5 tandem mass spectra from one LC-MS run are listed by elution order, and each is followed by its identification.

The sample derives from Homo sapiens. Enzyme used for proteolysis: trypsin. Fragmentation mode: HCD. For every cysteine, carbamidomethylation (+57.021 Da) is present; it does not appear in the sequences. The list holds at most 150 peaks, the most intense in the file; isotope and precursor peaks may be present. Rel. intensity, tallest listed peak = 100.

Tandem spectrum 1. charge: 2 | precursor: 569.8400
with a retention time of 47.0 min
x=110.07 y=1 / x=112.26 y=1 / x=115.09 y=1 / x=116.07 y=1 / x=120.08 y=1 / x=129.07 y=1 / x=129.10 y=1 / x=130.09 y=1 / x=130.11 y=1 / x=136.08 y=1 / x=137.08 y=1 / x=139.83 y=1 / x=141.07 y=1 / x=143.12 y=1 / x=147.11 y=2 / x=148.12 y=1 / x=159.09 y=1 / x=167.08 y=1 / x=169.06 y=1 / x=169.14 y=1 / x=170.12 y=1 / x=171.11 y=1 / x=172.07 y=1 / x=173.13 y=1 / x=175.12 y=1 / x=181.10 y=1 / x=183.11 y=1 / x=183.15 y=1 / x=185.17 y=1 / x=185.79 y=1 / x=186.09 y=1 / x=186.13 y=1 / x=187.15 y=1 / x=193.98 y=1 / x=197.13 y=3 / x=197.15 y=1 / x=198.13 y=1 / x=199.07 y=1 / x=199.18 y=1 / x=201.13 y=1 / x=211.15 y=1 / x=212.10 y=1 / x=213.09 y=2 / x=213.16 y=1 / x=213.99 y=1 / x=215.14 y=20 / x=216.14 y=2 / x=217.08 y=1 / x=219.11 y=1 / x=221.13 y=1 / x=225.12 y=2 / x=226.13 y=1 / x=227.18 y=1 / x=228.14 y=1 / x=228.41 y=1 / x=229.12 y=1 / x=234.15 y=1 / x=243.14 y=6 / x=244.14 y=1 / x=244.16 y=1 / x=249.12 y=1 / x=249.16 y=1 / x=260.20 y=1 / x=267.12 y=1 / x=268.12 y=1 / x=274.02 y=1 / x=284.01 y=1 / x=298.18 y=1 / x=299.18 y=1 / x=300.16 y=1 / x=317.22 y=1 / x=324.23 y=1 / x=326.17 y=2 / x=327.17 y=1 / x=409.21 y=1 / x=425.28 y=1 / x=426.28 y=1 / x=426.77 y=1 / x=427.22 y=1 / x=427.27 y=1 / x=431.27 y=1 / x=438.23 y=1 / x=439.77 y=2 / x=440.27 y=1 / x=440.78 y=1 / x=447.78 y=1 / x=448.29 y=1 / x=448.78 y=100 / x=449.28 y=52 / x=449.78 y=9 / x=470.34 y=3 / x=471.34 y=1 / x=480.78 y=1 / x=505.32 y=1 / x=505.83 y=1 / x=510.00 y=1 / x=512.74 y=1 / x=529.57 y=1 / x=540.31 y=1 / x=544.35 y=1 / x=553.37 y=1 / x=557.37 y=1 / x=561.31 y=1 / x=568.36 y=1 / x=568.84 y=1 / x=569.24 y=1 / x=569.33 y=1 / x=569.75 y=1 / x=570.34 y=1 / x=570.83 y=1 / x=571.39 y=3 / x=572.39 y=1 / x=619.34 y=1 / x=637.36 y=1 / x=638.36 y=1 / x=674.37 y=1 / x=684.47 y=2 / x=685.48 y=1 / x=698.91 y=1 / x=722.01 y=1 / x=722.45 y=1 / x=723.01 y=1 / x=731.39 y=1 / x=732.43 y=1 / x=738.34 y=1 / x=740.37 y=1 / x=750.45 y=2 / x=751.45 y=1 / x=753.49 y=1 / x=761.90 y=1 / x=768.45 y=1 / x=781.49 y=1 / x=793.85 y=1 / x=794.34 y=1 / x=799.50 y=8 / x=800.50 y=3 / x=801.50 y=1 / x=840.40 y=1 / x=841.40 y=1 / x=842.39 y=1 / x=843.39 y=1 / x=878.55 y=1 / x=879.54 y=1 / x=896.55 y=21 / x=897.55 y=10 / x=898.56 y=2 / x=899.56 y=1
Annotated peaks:
* 147.11 = y1 +K
* 260.20 = y2 +I
* 470.34 = y4 +PL
* 684.47 = y6 +LT
* 799.50 = y7 +N(+0.98)
* 896.55 = y8 +P
* 448.78 = y8^2
* 505.32 = y9^2 +I
* 243.14 = b2 +EI
* 129.10 = y1-H2O
* 130.09 = y1-NH3
* 553.37 = y5-H2O
* 781.49 = y7-H2O
* 878.55 = y8-H2O
* 439.77 = y8-H2O^2
* 225.12 = b2-H2O
* 215.14 = a2
* 183.15 = internal IP-CO
* 199.18 = internal LI-CO
* 201.13 = internal N(+0.98)L-CO
* 211.15 = internal IP
* 213.09 = internal PN(+0.98)
* 227.18 = internal LI
* 229.12 = internal N(+0.98)L
* 324.23 = internal PLI
* 326.17 = internal IPN(+0.98)
* 425.28 = internal LTPL
* 427.22 = internal PN(+0.98)LT
* 637.36 = internal PN(+0.98)LTPL
* 130.11 = y1-H2O+i
* 148.12 = y1+i
* 216.14 = a2+i
* 226.13 = b2-H2O+i
* 244.14 = b2+i
* 327.17 = internal IPN(+0.98)+i
* 440.27 = y8-H2O^2+i
* 440.78 = y8-H2O^2+2i
* 449.28 = y8^2+i
* 449.78 = y8^2+2i
* 471.34 = y4+i
* 505.83 = y9^2+i
* 638.36 = internal PN(+0.98)LTPL+i
* 685.48 = y6+i
* 800.50 = y7+i
* 801.50 = y7+2i
* 897.55 = y8+i
* 898.56 = y8+2i
* 899.56 = y8+3i
Proposed peptide: EIPN(+0.98)LTPLIK - strong, 90%
Error: +0.8 ppm

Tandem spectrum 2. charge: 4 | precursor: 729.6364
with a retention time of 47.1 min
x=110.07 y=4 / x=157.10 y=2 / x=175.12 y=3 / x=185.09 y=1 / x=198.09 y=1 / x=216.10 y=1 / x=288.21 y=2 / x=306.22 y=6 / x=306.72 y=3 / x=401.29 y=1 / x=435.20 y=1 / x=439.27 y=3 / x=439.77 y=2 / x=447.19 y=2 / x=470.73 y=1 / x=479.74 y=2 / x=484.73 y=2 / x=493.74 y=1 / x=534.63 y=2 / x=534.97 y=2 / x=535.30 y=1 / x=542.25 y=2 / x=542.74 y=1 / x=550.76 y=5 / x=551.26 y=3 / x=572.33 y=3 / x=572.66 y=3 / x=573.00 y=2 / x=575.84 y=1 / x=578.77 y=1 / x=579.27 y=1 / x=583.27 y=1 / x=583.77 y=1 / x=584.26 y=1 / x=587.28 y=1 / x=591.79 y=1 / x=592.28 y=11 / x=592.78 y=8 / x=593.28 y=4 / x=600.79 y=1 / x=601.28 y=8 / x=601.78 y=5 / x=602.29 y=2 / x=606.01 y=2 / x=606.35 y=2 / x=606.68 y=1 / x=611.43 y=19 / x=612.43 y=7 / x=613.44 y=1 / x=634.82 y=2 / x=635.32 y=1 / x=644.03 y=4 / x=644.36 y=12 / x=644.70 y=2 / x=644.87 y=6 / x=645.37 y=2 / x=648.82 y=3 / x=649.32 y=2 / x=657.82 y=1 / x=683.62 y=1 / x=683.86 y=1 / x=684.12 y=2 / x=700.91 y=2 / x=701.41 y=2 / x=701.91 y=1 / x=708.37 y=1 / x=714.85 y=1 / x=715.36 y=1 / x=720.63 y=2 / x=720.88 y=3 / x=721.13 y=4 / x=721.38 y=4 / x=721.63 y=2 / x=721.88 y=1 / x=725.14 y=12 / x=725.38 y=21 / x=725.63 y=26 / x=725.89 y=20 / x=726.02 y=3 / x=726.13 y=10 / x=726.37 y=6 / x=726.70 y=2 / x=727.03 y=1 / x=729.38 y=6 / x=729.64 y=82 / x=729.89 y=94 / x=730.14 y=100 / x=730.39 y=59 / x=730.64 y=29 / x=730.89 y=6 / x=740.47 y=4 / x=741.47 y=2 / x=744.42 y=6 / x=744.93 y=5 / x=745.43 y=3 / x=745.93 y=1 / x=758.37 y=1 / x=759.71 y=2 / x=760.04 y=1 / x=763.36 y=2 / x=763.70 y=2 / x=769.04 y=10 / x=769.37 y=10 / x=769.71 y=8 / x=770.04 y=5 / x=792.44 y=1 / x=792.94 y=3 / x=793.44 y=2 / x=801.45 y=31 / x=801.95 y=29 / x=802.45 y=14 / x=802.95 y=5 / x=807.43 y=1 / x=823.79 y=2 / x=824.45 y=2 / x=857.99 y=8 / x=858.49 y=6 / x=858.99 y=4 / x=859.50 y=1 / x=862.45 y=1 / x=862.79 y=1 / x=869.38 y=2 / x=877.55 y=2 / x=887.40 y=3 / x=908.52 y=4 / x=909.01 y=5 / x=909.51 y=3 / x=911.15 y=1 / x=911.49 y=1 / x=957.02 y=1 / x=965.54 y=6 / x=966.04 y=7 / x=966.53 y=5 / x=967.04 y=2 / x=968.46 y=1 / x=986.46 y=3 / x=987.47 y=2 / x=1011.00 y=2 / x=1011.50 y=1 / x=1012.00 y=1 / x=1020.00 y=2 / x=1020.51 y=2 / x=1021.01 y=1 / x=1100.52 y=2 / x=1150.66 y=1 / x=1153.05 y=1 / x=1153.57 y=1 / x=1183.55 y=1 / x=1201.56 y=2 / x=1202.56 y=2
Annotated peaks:
* 175.12 = y1 +R
* 288.21 = y2 +I
* 401.29 = y3 +L
* 611.43 = y5 +PL
* 306.22 = y5^2
* 740.47 = y6 +E
* 439.27 = y7^2 +H
* 1150.66 = y10 +SSV
* 575.84 = y10^2
* 644.36 = y11^2 +H
* 700.91 = y12^2 +I
* 744.42 = y13^2 +S
* 801.45 = y14^2 +N
* 534.63 = y14^3
* 857.99 = y15^2 +I
* 572.33 = y15^3
* 908.52 = y16^2 +T
* 606.01 = y16^3
* 965.54 = y17^2 +N
* 644.03 = y17^3
* 823.79 = y22^3
* 911.15 = y24^3 +FN(+0.98)
* 683.62 = y24^4
* 185.09 = b2 +SP
* 447.19 = b4 +FN(+0.98)
* 887.40 = b8
* 986.46 = b9 +V
* 493.74 = b9^2
* 550.76 = b10^2 +N
* 1201.56 = b11 +T
* 601.28 = b11^2
* 657.82 = b12^2 +I
* 714.85 = b13^2 +N
* 758.37 = b14^2 +S
* 1020.00 = b19^2
* 726.02 = b20^3 +H
* 1153.05 = b21^2 +E
* 769.04 = b21^3
* 792.44 = y14-H2O^2
* 792.94 = y14-NH3^2
* 869.38 = b8-H2O
* 435.20 = b8-H2O^2
* 968.46 = b9-H2O
* 484.73 = b9-H2O^2
* 542.25 = b10-NH3^2
* 1183.55 = b11-H2O
* 592.28 = b11-H2O^2
* 648.82 = b12-H2O^2
* 1011.00 = b19-H2O^2
* 157.10 = a2
* 725.14 = prec-H2O^4
* 725.38 = prec-NH3^4
* 729.64 = prec^4
* 198.09 = internal NT-H2O
* 216.10 = internal NT
* 110.07 = immonium H
* 306.72 = y5^2+i
* 439.77 = y7^2+i
* 534.97 = y14^3+i
* 535.30 = y14^3+2i
* 542.74 = b10-NH3^2+i
* 551.26 = b10^2+i
* 572.66 = y15^3+i
* 573.00 = y15^3+2i
* 592.78 = b11-H2O^2+i
* 593.28 = b11-H2O^2+2i
* 601.78 = b11^2+i
* 602.29 = b11^2+2i
* 606.35 = y16^3+i
* 606.68 = y16^3+2i
* 612.43 = y5+i
* 613.44 = y5+2i
* 644.87 = y11^2+i
* 645.37 = y11^2+2i
* 649.32 = b12-H2O^2+i
* 683.86 = y24^4+i
* 684.12 = y24^4+2i
* 701.41 = y12^2+i
* 701.91 = y12^2+2i
* 725.63 = prec-NH3^4+i
* 725.89 = prec-NH3^4+2i
* 726.13 = prec-NH3^4+3i
* 729.89 = prec^4+i
* 730.14 = prec^4+2i
* 730.39 = prec^4+3i
* 744.93 = y13^2+i
* 745.43 = y13^2+2i
* 745.93 = y13^2+3i
* 769.37 = b21^3+i
* 769.71 = b21^3+2i
* 770.04 = b21^3+3i
* 793.44 = y14-NH3^2+i
* 801.95 = y14^2+i
* 802.45 = y14^2+2i
* 802.95 = y14^2+3i
* 858.49 = y15^2+i
* 858.99 = y15^2+2i
* 859.50 = y15^2+3i
* 909.01 = y16^2+i
* 909.51 = y16^2+2i
* 911.49 = y24^3+i
* 966.04 = y17^2+i
* 966.53 = y17^2+2i
* 967.04 = y17^2+3i
* 987.47 = b9+i
* 1011.50 = b19-H2O^2+i
* 1012.00 = b19-H2O^2+2i
* 1020.51 = b19^2+i
* 1021.01 = b19^2+2i
* 1202.56 = b11+i
Proposed peptide: SPFN(+0.98)HTTTVNTINSIHSSVHEPLLIR - very strong, 99%
Error: +7.8 ppm

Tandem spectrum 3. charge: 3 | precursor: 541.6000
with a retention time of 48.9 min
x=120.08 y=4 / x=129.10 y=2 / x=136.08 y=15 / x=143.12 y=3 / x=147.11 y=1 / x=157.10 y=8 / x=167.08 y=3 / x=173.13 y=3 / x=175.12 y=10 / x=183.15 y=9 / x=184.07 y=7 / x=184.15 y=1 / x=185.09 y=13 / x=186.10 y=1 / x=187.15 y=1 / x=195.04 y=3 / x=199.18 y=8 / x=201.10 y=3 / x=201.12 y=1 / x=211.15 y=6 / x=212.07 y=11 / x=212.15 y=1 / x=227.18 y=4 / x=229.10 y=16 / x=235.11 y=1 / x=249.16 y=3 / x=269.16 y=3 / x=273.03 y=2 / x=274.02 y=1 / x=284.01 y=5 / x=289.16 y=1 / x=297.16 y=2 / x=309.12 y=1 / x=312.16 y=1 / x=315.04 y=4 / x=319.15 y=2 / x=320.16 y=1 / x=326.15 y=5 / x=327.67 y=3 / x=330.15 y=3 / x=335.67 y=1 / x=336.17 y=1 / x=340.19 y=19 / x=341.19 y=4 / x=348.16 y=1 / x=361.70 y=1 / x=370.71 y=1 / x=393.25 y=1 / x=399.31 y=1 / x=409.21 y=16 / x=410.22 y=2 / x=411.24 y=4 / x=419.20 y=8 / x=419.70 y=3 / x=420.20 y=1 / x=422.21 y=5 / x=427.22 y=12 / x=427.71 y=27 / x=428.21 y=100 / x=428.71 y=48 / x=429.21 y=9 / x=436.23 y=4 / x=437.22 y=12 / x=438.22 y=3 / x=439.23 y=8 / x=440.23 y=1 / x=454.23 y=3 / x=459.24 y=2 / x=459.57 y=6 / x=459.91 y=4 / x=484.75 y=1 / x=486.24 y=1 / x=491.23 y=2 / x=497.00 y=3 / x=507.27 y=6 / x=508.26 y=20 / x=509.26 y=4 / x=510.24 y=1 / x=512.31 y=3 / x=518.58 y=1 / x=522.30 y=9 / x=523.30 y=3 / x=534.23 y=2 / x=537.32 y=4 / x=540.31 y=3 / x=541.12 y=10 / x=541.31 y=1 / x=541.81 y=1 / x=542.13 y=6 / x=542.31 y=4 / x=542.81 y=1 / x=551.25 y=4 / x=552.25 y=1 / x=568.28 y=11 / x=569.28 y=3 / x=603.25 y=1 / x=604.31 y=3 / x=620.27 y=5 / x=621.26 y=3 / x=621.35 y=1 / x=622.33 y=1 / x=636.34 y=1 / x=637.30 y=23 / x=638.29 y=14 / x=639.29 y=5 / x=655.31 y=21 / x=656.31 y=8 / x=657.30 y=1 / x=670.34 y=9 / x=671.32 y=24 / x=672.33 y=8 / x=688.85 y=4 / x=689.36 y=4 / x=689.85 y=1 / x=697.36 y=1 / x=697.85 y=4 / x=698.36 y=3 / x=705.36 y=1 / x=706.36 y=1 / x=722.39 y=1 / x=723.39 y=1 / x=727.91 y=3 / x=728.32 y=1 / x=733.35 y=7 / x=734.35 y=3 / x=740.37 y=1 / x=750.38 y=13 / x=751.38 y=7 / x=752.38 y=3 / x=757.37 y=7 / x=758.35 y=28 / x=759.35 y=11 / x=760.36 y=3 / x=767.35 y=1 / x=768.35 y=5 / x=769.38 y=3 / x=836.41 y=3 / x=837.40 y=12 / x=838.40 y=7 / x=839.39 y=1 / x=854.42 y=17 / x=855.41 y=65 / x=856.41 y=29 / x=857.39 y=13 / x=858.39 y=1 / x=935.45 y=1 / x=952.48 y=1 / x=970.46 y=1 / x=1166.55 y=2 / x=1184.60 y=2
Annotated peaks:
* 175.12 = y1 +R
* 437.22 = y3 +FN(+0.98)
* 508.26 = y4 +A
* 671.32 = y5 +Y
* 336.17 = y5^2
* 758.35 = y6 +S
* 855.41 = y7 +P
* 428.21 = y7^2
* 484.75 = y8^2 +I
* 229.10 = b2 +NN
* 326.15 = b3 +P
* 439.23 = b4 +I
* 568.28 = b5 +E
* 655.31 = b6 +S
* 952.48 = b9 +IPS
* 491.23 = y4-NH3
* 837.40 = y7-H2O
* 419.20 = y7-H2O^2
* 1166.55 = y10-H2O
* 688.85 = y12-H2O^2
* 212.07 = b2-NH3
* 309.12 = b3-NH3
* 422.21 = b4-NH3
* 551.25 = b5-NH3
* 637.30 = b6-H2O
* 750.38 = b7-H2O
* 935.45 = b9-NH3
* 201.10 = a2
* 411.24 = a4
* 157.10 = internal PS-CO
* 167.08 = internal PS-H2O
* 173.13 = internal SI-CO
* 183.15 = internal PI-CO
* 185.09 = internal PS
* 201.12 = internal SI
* 211.15 = internal PI
* 235.11 = internal YA
* 330.15 = internal PSY-H2O
* 340.19 = internal PIE
* 348.16 = internal PSY
* 427.22 = internal PIES
* 454.23 = internal NPIE
* 540.31 = internal PIESI
* 120.08 = immonium F
* 136.08 = immonium Y
* 184.15 = internal PI-CO+i
* 186.10 = internal PS+i
* 212.15 = internal PI+i
* 341.19 = internal PIE+i
* 419.70 = y7-H2O^2+i
* 428.71 = y7^2+i
* 429.21 = y7^2+2i
* 438.22 = y3+i
* 509.26 = y4+i
* 541.31 = internal PIESI+i
* 552.25 = b5-NH3+i
* 569.28 = b5+i
* 656.31 = b6+i
* 657.30 = b6+2i
* 672.33 = y5+i
* 689.36 = y12-H2O^2+i
* 689.85 = y12-H2O^2+2i
* 759.35 = y6+i
* 838.40 = y7-H2O+i
* 856.41 = y7+i
Proposed peptide: NNPIESIPSYAFN(+0.98)R - very strong, 99%
Error: +2.8 ppm

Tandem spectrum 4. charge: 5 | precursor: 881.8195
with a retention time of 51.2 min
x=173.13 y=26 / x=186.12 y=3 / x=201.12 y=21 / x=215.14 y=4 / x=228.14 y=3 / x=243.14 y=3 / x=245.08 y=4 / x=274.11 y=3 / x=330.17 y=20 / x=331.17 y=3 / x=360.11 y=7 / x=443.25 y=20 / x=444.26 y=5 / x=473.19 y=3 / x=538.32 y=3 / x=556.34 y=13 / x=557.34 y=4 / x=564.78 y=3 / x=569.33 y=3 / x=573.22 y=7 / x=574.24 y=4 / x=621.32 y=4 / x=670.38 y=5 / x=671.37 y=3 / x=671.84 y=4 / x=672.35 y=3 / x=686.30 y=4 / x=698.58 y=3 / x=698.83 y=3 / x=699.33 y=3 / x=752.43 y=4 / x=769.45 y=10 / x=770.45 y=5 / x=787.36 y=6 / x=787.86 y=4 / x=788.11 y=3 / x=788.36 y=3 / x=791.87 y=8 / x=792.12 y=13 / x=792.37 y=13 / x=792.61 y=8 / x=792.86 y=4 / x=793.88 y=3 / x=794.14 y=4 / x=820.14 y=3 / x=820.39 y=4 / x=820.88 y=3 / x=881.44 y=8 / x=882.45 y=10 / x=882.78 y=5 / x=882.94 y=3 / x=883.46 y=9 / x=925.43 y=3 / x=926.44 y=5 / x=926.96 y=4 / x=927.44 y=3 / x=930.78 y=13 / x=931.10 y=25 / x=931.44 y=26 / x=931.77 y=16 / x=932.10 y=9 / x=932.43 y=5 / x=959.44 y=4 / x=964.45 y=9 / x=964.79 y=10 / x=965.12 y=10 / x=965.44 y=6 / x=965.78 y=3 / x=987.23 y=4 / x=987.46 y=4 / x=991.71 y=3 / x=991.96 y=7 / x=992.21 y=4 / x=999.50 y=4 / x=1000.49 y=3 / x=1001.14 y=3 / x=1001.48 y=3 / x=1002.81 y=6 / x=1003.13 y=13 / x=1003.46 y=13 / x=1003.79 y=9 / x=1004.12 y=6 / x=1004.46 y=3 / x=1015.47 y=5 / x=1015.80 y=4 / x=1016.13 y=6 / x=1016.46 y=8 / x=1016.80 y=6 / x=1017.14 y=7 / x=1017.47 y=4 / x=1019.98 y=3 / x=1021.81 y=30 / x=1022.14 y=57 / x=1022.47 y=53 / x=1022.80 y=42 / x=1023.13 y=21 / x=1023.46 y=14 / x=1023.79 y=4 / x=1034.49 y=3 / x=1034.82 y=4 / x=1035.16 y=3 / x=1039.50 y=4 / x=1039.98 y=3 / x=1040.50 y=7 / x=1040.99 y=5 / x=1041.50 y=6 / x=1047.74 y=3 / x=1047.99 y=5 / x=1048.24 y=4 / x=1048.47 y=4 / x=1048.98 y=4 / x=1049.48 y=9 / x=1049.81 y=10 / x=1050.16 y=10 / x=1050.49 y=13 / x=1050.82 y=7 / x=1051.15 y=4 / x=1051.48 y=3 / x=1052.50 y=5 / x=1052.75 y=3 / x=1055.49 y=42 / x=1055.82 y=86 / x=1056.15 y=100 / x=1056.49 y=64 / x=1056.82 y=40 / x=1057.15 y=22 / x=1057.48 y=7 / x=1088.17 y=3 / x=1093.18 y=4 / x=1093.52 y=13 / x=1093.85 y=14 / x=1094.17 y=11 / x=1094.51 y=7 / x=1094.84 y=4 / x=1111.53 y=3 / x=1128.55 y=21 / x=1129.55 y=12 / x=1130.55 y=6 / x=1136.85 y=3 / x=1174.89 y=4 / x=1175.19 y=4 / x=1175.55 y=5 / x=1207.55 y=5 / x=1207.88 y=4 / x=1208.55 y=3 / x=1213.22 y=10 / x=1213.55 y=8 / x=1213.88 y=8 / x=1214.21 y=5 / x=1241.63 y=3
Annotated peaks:
* 925.43 = y7
* 926.44 = y15^2
* 991.96 = y16^2 +M
* 1040.50 = y17^2 +P
* 930.78 = y23^3
* 964.45 = y24^3 +T
* 1021.81 = y26^3 +GD
* 1055.49 = y27^3 +T
* 1093.18 = y28^3 +I
* 201.12 = b2 +TV
* 330.17 = b3 +E
* 443.25 = b4 +I
* 556.34 = b5 +I
* 670.38 = b6 +N
* 769.45 = b7 +V
* 999.50 = b9 +DD
* 1128.55 = b10 +E
* 1241.63 = b11 +I
* 1034.49 = b28^3
* 538.32 = b5-H2O
* 752.43 = b7-NH3
* 1111.53 = b10-NH3
* 173.13 = a2
* 215.14 = internal IT
* 228.14 = internal IN
* 243.14 = internal EI
* 245.08 = internal DE
* 274.11 = internal TGD
* 360.11 = internal DDE
* 473.19 = internal DDEI
* 331.17 = b3+i
* 444.26 = b4+i
* 557.34 = b5+i
* 770.45 = b7+i
* 964.79 = y24^3+i
* 965.12 = y24^3+2i
* 1022.14 = y26^3+i
* 1022.47 = y26^3+2i
* 1022.80 = y26^3+3i
* 1034.82 = b28^3+i
* 1035.16 = b28^3+2i
* 1040.99 = y17^2+i
* 1041.50 = y17^2+2i
* 1055.82 = y27^3+i
* 1056.15 = y27^3+2i
* 1056.49 = y27^3+3i
* 1093.52 = y28^3+i
* 1093.85 = y28^3+2i
* 1094.17 = y28^3+3i
* 1129.55 = b10+i
* 1130.55 = b10+2i
Proposed peptide: TVEIINVDDEITGDTPM(+15.99)ESHLPMPAIEHEHLNHYNSYK - strong, 90%
Error: +6.7 ppm

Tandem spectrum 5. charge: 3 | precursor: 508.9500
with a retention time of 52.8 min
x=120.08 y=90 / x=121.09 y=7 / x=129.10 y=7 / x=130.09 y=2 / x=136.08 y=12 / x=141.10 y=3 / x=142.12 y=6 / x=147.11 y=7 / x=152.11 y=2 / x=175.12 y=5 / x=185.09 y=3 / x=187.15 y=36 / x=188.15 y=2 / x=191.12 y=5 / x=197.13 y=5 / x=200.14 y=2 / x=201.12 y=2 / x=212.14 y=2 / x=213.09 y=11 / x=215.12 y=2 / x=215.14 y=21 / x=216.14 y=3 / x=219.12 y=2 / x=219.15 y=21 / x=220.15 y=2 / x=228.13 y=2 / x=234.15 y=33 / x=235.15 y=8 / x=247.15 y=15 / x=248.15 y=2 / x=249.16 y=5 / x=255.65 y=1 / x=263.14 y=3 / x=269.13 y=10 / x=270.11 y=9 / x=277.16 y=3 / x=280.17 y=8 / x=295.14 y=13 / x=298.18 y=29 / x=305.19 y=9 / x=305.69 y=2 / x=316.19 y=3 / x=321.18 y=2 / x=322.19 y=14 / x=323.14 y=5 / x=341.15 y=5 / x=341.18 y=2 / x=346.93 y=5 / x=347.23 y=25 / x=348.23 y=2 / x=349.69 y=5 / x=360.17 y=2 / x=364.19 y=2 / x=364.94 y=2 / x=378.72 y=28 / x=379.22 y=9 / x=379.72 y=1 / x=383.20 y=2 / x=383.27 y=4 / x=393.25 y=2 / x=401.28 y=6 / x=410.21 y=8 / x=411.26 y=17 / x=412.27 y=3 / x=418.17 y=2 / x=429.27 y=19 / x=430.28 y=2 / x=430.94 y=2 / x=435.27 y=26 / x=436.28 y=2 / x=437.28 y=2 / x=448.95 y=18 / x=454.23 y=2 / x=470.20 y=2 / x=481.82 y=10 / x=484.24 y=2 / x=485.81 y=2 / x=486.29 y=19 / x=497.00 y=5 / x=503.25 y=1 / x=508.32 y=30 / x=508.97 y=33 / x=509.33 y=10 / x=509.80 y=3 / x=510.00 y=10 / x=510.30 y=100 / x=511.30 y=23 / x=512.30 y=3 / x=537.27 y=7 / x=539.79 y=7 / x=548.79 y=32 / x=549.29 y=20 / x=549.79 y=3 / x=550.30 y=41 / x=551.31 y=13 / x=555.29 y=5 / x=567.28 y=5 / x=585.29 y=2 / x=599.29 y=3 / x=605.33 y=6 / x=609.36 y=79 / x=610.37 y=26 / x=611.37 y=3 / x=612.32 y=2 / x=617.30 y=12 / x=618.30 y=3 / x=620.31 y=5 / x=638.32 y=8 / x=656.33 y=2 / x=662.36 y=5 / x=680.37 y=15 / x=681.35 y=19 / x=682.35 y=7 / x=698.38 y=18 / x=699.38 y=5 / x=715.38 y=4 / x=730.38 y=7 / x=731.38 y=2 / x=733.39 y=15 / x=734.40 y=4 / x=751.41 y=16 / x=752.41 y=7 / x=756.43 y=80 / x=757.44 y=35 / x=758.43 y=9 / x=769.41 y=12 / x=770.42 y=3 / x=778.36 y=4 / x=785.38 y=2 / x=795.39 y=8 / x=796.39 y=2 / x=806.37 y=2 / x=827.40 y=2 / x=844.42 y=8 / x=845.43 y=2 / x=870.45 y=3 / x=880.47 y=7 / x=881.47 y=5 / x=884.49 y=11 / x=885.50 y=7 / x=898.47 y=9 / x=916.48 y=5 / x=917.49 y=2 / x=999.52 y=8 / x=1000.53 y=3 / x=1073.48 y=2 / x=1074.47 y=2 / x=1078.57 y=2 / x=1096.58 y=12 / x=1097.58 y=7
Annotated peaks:
* 147.11 = y1 +K
* 234.15 = y2 +S
* 347.23 = y3 +L
* 255.65 = y4^2 +Y
* 609.36 = y5 +V
* 305.19 = y5^2
* 756.43 = y6 +F
* 378.72 = y6^2
* 884.49 = y8 +GA
* 999.52 = y9 +N(+0.98)
* 1096.58 = y10 +P
* 548.79 = y10^2
* 605.33 = y11^2 +I
* 215.14 = b2 +LT
* 316.19 = b3 +T
* 429.27 = b4 +I
* 698.38 = b7 +PN(+0.98)G
* 769.41 = b8 +A
* 916.48 = b9 +F
* 129.10 = y1-H2O
* 130.09 = y1-NH3
* 216.14 = y2-H2O
* 1078.57 = y10-H2O
* 539.79 = y10-H2O^2
* 197.13 = b2-H2O
* 298.18 = b3-H2O
* 411.26 = b4-H2O
* 680.37 = b7-H2O
* 681.35 = b7-NH3
* 751.41 = b8-H2O
* 898.47 = b9-H2O
* 187.15 = a2
* 401.28 = a4
* 185.09 = internal PN(+0.98)-CO
* 191.12 = internal AF-CO
* 201.12 = internal LS
* 213.09 = internal PN(+0.98)
* 219.12 = internal AF
* 219.15 = internal FV-CO
* 235.15 = internal VY-CO
* 247.15 = internal FV
* 249.16 = internal YL-CO
* 263.14 = internal VY
* 270.11 = internal PN(+0.98)G
* 277.16 = internal YL
* 341.15 = internal PN(+0.98)GA
* 364.19 = internal YLS
* 383.20 = internal IPN(+0.98)G
* 410.21 = internal FVY
* 120.08 = immonium F
* 136.08 = immonium Y
* 121.09 = immonium F+i
* 188.15 = a2+i
* 220.15 = internal FV-CO+i
* 248.15 = internal FV+i
* 305.69 = y5^2+i
* 348.23 = y3+i
* 379.22 = y6^2+i
* 379.72 = y6^2+2i
* 412.27 = b4-H2O+i
* 430.28 = b4+i
* 549.29 = y10^2+i
* 549.79 = y10^2+2i
* 610.37 = y5+i
* 682.35 = b7-NH3+i
* 699.38 = b7+i
* 752.41 = b8-H2O+i
* 757.44 = y6+i
* 770.42 = b8+i
* 885.50 = y8+i
* 917.49 = b9+i
* 1000.53 = y9+i
* 1097.58 = y10+i
Proposed peptide: LTTIPN(+0.98)GAFVYLSK - very strong, 99%
Error: +3.0 ppm